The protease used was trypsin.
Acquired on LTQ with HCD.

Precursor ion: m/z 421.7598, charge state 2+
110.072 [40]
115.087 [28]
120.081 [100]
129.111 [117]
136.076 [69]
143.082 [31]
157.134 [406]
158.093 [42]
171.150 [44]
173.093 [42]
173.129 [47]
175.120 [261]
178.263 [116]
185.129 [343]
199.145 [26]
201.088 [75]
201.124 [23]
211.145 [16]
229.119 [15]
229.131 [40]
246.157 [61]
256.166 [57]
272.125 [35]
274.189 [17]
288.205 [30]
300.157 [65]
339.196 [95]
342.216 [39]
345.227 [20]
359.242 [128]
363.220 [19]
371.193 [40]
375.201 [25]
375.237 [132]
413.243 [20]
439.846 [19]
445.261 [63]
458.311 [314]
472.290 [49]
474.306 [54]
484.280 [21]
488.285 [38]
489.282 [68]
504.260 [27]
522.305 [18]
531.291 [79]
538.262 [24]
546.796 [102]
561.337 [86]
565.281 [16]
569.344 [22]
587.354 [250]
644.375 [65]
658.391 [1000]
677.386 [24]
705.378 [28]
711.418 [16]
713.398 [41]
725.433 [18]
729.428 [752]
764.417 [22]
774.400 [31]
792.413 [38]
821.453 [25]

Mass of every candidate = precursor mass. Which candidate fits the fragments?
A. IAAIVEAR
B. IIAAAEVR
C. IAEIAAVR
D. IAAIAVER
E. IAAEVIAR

E, sequence IAAEVIAR. b and y ions matched: 8 for A, 3 for B, 6 for C, 6 for D and 10 for E.

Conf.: 99%
Peak annotations:
  115.087 internal AA-28
  143.082 internal AA
  157.134 a2
  158.093 y1-17
  173.093 internal AE-28
  175.120 y1
  185.129 b2
  201.088 internal AE
  201.124 internal EV-28
  229.119 internal EV
  229.131 y2-17
  246.157 y2
  256.166 b3
  272.125 internal AAE
  300.157 internal AEV
  342.216 y3-17
  359.242 y3
  371.193 internal AAEV
  413.243 prec-17^2
  458.311 y4
  484.280 b5
  569.344 y5-18
  587.354 y5
  658.391 y6
  711.418 y7-18
  729.428 y7